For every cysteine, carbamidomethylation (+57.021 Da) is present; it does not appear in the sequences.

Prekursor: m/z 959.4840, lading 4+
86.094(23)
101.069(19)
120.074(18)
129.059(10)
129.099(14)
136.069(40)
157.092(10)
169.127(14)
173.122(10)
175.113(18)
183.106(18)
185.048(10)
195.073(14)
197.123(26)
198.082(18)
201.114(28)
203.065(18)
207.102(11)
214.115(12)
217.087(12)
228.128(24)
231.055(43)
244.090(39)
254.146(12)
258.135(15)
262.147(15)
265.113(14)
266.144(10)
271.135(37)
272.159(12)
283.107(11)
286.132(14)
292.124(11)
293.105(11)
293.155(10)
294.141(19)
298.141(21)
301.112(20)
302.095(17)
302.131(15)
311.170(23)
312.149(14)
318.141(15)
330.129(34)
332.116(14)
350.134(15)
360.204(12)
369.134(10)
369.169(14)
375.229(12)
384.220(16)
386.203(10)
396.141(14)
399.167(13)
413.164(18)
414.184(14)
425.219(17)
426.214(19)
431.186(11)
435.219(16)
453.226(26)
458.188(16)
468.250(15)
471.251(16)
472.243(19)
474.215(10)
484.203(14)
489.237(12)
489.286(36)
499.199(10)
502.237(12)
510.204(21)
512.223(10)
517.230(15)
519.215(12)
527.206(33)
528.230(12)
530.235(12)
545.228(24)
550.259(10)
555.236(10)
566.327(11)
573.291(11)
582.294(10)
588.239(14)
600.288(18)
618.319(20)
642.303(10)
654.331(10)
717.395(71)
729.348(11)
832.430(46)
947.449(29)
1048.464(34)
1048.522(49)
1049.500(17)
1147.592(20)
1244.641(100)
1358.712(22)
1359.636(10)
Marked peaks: y(1) +R (175.113), y(2) +S (262.147), y(3) +L (375.229), y(4) +N (489.286), y(5) +E (618.319), y(6) +V (717.395), y(7) +D (832.430), y(8) +D (947.449), y(8)++ (474.215), y(9) +T (1048.464), y(10) +V (1147.592), y(11) +P (1244.641), y(21)++ (1049.500), b(2) +DD (231.055), b(3) +V (330.129), b(4) +Q (458.188), b(5) +S (545.228), b(7) +IA (729.348), y(4)-H2O (471.251), y(4)-NH3 (472.243), y(5)-H2O (600.288), b(5)-H2O (527.206), a(2) (203.065), a(3) (302.131), a(5) (517.230), int. AGD (244.090), int. SIA-H2O (254.146), int. AAQ (271.135), int. SIA (272.159), int. SFG (292.124), int. GAGD (301.112), int. VNP (311.170), int. YEG (350.134), int. IAAQ (384.220), int. PVTDD (528.230), immonium L/I (86.094), immonium Q (101.069)
Candidate peptides:
- DDVQSIAAQIYEGLSFGAGDAVIGVNPVTDDVENLSR (0.90)
Mods: none; Matched intensity: 49%; Bonds covered: 17 of 36; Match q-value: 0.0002; Order not shown by the fragments: I6-A7, A8-F16, G17-N26

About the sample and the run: Cleavage enzyme: trypsin.